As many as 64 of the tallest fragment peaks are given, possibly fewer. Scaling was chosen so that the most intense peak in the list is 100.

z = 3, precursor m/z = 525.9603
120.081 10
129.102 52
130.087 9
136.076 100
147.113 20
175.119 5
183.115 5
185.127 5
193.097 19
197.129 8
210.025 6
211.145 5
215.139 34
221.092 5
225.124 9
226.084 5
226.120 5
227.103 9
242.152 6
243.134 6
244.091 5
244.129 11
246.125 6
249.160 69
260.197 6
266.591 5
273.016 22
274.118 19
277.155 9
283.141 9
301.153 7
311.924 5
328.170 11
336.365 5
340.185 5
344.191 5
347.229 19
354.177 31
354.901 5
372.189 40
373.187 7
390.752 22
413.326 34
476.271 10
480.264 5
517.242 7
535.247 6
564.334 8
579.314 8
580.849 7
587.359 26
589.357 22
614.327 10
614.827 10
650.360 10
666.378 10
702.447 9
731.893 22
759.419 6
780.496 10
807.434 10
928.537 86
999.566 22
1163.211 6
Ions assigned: 129.102 y1-H2O | 130.087 y1-NH3 | 136.076 immonium Y | 147.113 y1 | 193.097 int. YG-CO | 215.139 int. EI-CO | 221.092 int. YG | 225.124 int. EI-H2O | 227.103 int. PE | 243.134 int. EI | 244.129 int. DK | 249.160 a2 | 260.197 y2 | 277.155 b2 | 301.153 int. GDK | 340.185 int. PEI | 347.229 y3 | 372.189 int. GDKA | 476.271 y4 | 564.334 y10^2 | 589.357 y5 | 650.360 y12^2 | 702.447 y6 | 731.893 y13^2 | 928.537 y8 | 999.566 y9
Match: IYGDKAPEIIESLK
Reliability: confident
Not ruled out: none in contention
Modified residues: none
Elemental formula: C72H118N16O23
Protein: Paired amphipathic helix protein Sin3b (SIN3B, O75182)
Location: 547-560
Observed mass: 1574.859 Da
Stretches of unproven order: G3-D4, P7-E8

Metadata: The sample was prepared from Homo sapiens. The study profiles proteins AMPylated by the human Fic enzyme HYPE in mammalian cell lysate using chemoproteomic ATP analogue probes and quantitative mass spectrometry. Runs compare lysates treated with different enzyme forms, probe against natural ATP, and titration series of ATP competitor and dilution. Experimental condition: method: LC-MS/MS Q Exactive. Digestion protease: trypsin. Frag. method: HCD.